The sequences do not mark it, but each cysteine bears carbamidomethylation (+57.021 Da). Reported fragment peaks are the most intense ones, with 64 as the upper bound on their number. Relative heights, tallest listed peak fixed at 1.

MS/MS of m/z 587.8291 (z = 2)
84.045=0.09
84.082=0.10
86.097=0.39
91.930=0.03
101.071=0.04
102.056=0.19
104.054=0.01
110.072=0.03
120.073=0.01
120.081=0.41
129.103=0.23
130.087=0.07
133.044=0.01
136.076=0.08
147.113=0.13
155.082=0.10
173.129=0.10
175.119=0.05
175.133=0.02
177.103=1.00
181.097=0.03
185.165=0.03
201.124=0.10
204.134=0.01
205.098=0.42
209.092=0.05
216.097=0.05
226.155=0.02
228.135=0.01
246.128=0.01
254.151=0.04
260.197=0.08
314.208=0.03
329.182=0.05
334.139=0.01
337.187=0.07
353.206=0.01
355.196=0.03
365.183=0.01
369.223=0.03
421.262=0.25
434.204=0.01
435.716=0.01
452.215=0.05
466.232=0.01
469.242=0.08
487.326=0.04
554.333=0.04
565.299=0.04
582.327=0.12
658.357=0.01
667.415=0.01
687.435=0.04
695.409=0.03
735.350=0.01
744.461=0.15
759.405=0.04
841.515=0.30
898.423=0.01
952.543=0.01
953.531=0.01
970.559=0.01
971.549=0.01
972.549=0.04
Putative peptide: GFEPGVTNILK, firm
Mods: none; Elemental formula: C54H87N13O16; Calculated monoisotopic mass: 1173.6394 Da; Error: +3.6 ppm; Intensity explained: 84%; Bond coverage: 7 of 10; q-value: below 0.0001; Organism: Mus musculus; Measured neutral mass: 1173.644 Da
Peak assignments:
147.11  y1
260.20  y2
487.33  y4
687.44  y6
744.46  y7
841.52  y8
421.26  y8++
970.56  y9
205.10  b2
334.14  b3
129.10  y1-H2O
130.09  y1-NH3
952.54  y9-H2O
953.53  y9-NH3
898.42  b9-NH3
177.10  a2
155.08  int(PG)
173.13  int(VT-CO)
201.12  int(VT)
216.10  int(TN)
228.14  int(NI)
254.15  int(PGV)
329.18  int(TNI)
355.20  int(PGVT)
469.24  int(PGVTN)
582.33  int(PGVTNI)
84.05  Imm-E-H2O
84.08  Imm-K-NH3
86.10  Imm-L/I
102.06  Imm-E
120.08  Imm-F

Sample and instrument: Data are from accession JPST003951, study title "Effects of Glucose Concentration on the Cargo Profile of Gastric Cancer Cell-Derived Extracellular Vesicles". Biological source: Mus musculus. Sample details: strain: GAN-KP gastric cancer cells; material: extracellular vesicles from conditioned medium. Proteolytic enzyme: trypsin. Instrument = Q Exactive.